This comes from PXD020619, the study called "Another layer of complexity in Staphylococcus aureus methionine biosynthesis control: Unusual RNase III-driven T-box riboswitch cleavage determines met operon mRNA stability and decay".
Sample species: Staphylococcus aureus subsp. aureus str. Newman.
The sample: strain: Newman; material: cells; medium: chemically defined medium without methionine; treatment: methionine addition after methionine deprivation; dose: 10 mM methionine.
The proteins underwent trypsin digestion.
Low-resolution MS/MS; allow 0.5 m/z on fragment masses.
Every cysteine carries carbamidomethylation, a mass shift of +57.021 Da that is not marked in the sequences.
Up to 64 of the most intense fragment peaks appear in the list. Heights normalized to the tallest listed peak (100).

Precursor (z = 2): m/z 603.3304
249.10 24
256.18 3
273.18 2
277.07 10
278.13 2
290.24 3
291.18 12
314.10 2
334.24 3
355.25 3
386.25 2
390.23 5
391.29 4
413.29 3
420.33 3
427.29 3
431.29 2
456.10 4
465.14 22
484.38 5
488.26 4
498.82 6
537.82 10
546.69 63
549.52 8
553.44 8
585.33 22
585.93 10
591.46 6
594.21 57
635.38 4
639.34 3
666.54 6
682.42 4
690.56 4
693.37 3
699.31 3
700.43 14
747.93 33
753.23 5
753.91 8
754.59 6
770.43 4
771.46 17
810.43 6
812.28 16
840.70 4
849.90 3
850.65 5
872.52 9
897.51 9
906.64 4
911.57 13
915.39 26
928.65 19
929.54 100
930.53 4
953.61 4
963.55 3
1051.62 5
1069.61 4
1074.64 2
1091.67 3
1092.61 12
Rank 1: IYGTAFFDK[+8.0142]K[+8.0142] (near certain, 99%)
PTMs: a heavy SILAC label on K9 and a heavy SILAC label on K10 | Intensity explained: 65% | Bond coverage: 8 of 9 | Source protein: Threonine--tRNA ligase (thrS, A6QHL6) | Protein's organism: Staphylococcus aureus | Neutral mass: 1204.646 Da
Explained peaks: y8 929.54; y9^2 546.69; precursor-18^2 594.21; b8 915.39; a2 249.10; y8^2 465.14; y6 771.46; y5 700.43; y8-18 911.57; y9 1092.61; y2 291.18; y9-18^2 537.82; b2 277.07; b8-18 897.51; y7 872.52; y4 553.44; b9 1051.62; b5-18 488.26; y8 13C 930.53; b6-18 635.38; y5-18 682.42; b3 334.24; y6^2 386.25; y2-18 273.18; y9-18 1074.64